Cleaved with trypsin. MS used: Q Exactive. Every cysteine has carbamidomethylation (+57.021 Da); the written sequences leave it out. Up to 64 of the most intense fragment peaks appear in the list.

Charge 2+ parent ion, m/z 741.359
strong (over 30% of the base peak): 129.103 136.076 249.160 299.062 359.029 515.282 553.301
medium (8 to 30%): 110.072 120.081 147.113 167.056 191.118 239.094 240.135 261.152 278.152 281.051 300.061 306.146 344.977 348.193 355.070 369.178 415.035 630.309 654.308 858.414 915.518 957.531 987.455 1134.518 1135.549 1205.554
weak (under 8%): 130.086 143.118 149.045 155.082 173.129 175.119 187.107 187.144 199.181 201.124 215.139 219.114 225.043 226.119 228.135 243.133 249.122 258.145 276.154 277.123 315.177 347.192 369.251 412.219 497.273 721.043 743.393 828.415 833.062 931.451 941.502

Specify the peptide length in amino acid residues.
13 amino acid residues.

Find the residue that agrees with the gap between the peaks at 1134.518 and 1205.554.
The gap equals 71.036 and corresponds to alanine (A), which has a residue mass of 71.037.

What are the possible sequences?
* LYAFEDLDPAAEK [99%]

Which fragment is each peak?
y1 at 147.113, y2 at 276.154, y3 at 347.192, y5 at 515.282, y6 at 630.309, y7 at 743.393, y8 at 858.414, y9 at 987.455, y10 at 1134.518, y11 at 1205.554, b3 at 348.193, b10 at 1135.549, y1-18 at 129.103, y1-17 at 130.086, y2-18 at 258.145, y5-18 at 497.273, a2 at 249.160, AF-28 internal at 191.118, AF internal at 219.114, PAA internal at 240.135, PAAE internal at 369.178, F immonium at 120.081, Y immonium at 136.076

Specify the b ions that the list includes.
b3 and b10.